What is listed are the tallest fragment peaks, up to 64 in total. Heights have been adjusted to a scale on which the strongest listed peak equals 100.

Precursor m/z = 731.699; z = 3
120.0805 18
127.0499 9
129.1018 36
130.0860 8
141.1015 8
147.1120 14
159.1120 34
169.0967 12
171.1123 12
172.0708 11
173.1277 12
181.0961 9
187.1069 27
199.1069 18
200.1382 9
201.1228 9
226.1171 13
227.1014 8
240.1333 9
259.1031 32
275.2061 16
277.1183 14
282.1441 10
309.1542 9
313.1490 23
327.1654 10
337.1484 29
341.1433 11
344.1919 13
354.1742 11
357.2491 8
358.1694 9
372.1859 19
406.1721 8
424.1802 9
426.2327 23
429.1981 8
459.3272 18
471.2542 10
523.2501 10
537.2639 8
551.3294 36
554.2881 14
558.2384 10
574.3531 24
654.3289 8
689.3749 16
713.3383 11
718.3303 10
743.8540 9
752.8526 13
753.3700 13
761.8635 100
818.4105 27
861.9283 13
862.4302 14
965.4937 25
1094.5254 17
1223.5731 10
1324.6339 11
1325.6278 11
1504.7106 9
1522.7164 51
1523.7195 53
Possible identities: {"VSGNLSLPTTEEFEDDAIKK": "high, 99%"}
Chemical formula: C95H153N23O36; Theoretical neutral mass: 2192.0849 Da; Matched intensity: 68%; Bond coverage: 13 of 19; Source protein: Caspase-1 (CASP1, P29466); Position in protein: 301-320; Measured neutral mass: 2192.075 Da
Matched peaks: 120.0805 is Imm-F; 129.1018 is y(1)-H2O; 130.0860 is y(1)-NH3; 147.1120 is y(1); 159.1120 is a(2); 169.0967 is b(2)-H2O; 171.1123 is int(PT-CO); 172.0708 is int(GN); 173.1277 is int(LS-CO); 181.0961 is int(PT-H2O); 187.1069 is b(2); 199.1069 is int(PT); 201.1228 is int(LS); 226.1171 is b(3)-H2O; 259.1031 is int(SGN); 275.2061 is y(2); 277.1183 is int(EF); 341.1433 is b(4)-NH3; 358.1694 is b(4); 372.1859 is int(SGNL); 429.1981 is int(PTTE); 459.3272 is y(4); 471.2542 is b(5); 558.2384 is int(PTTEE); 574.3531 is y(5); 689.3749 is y(6); 713.3383 is y(12)++; 752.8526 is y(13)-H2O++; 761.8635 is y(13)++; 861.9283 is y(15)++; 862.4302 is y(15)++ 13C; 965.4937 is y(8); 1094.5254 is y(9); 1223.5731 is y(10); 1504.7106 is b(14); 1522.7164 is y(13); 1523.7195 is y(13) 13C

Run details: The sample under study is from Homo sapiens. Which fragmentation method? HCD.